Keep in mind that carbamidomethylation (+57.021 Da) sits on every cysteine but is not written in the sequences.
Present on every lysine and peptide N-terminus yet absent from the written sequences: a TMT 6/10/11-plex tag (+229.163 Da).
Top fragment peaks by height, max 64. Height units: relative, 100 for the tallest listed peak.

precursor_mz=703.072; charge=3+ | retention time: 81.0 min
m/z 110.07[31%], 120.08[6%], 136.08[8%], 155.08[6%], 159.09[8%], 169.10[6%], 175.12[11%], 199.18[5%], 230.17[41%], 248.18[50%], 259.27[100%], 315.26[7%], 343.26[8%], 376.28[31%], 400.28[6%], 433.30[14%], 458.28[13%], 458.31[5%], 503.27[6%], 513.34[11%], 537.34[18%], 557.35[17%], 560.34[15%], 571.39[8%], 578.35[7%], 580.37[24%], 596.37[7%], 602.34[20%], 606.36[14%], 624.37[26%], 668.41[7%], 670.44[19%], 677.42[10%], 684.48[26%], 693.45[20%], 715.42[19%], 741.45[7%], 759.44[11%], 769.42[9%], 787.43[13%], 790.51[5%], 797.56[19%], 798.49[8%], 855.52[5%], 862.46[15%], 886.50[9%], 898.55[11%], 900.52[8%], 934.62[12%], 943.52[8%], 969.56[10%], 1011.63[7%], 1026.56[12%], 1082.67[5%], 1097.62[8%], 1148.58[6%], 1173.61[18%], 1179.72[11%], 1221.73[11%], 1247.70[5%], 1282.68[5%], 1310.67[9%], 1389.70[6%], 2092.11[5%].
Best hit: LGHSYVGTEHILLGLIR
Confidence: probable
Molecular formula: C94[13C]4H160N25[15N]O25 | Bond coverage: 13 of 16 | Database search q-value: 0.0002 | Protein match: Negative regulator of genetic competence ClpC/MecB (clpC, P37571) | Observed mass: 2106.194 Da | Stretches of unproven order: T8-E9, G14-I16
Peak identities:
230.17 → cleaved tag
110.07 → imm. H
624.37 → b4
684.48 → y6
797.56 → y7
537.34 → b3
1173.61 → b9
606.36 → b4-H2O
787.43 → b5
934.62 → y8
1026.56 → b8-H2O
1221.73 → y11
175.12 → y1
759.44 → a5
886.50 → b6
1310.67 → b10
769.42 → b5-H2O
136.08 → imm. Y
343.26 → b1
943.52 → b7
571.39 → y5
315.26 → a1
596.37 → a4
400.28 → b2
1282.68 → a10
458.31 → y4
Likely interfering peptide: SDAVIM(+15.99)ATGGPGIIFGK/3 at m/z 703.40, with y1 376.28, y2 433.30, b3 503.27, y3 580.37, b4 602.34, y4 693.45, b5 715.42, b6 862.46, b10 1148.58

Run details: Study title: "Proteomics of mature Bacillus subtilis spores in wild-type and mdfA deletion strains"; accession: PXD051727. Organism: Bacillus subtilis PY79. The sample: strain: PY79; material: mature spores; extract: high pH reversed-phase peptide fraction; fraction: 7. Proteolysis: trypsin. Spectra were acquired on Orbitrap Fusion.